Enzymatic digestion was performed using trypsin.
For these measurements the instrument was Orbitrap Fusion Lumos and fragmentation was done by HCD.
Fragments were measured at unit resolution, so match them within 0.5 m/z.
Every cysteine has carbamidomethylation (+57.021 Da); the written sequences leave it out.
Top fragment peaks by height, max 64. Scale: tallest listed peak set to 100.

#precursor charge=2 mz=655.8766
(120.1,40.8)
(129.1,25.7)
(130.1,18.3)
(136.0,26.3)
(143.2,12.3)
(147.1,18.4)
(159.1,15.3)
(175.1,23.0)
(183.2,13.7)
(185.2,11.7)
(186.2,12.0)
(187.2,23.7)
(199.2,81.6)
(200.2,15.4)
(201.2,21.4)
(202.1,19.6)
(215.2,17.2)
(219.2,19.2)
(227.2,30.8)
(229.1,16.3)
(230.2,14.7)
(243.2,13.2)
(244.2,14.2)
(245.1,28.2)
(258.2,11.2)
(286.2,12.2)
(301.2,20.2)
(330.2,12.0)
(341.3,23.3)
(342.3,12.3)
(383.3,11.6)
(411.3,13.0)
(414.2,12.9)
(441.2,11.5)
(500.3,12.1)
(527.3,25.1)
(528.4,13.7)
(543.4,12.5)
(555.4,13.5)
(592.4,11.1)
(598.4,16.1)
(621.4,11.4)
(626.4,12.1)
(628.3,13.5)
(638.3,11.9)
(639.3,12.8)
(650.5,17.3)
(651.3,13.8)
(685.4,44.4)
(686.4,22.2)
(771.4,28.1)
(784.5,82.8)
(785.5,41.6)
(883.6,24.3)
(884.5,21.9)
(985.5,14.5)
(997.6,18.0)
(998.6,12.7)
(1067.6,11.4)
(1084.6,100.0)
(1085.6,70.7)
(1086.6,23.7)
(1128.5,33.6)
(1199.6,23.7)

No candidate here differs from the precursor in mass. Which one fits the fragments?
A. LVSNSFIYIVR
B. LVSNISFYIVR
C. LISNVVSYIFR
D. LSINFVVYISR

LISNVVSYIFR, labeled C. Compare the matched b and y ions: 2 for A, 4 for B, 10 for C and 5 for D.

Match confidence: confident
Labelled peaks: y1+ (175.1); y4+ (598.4); y5+ (685.4); y6+ (784.5); y7+ (883.6); y8+ (997.6); y9+ (1084.6); b2+ (227.2); b5+ (527.3); b6+ (626.4); y9-NH3+ (1067.6); b4-NH3+ (411.3); a2+ (199.2); a3+ (286.2); immonium F (120.1); immonium Y (136.0); y5+ iso1 (686.4); y6+ iso1 (785.5); y8+ iso1 (998.6); y9+ iso1 (1085.6)